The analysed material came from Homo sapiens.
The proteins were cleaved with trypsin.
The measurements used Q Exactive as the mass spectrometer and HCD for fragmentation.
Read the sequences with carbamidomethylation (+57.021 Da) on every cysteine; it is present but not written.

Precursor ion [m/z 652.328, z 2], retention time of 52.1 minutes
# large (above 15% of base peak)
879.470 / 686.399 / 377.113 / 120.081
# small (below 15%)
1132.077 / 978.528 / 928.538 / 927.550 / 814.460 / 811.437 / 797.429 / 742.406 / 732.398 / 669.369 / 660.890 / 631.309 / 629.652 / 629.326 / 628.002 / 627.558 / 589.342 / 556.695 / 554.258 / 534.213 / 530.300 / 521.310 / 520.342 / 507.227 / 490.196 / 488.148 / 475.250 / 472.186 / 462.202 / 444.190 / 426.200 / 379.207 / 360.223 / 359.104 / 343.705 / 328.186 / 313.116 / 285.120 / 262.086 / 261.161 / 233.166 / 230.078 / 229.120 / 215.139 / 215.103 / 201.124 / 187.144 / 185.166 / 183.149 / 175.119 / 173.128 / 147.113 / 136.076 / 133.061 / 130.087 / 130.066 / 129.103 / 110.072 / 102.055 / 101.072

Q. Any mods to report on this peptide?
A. Yes, as follows: deamidation on N1 and oxidation on M4.

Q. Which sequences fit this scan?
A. N(deam)GGM(ox)LQPPLGFR - 98%

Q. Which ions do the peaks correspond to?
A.
- imm. Q, 101.072
- imm. F, 120.081
- y(1), 175.119
- b(3), 230.078
- GGM(ox) internal, 262.086
- b(4)-CH4SO, 313.116
- y(6)++, 343.705
- b(4)-H2O, 359.104
- b(4), 377.113
- y(3), 379.207
- b(5)-CH4SO, 426.200
- a(5), 462.202
- b(5)-H2O, 472.186
- b(5), 490.196
- b(6)-CH4SO, 554.258
- y(5), 589.342
- y(6)-NH3, 669.369
- y(6), 686.399
- y(7)-NH3, 797.429
- y(7), 814.460
- y(8), 927.550

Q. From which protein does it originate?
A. Polycomb protein SCMH1 (SCMH1, Q96GD3), residues 119 to 130.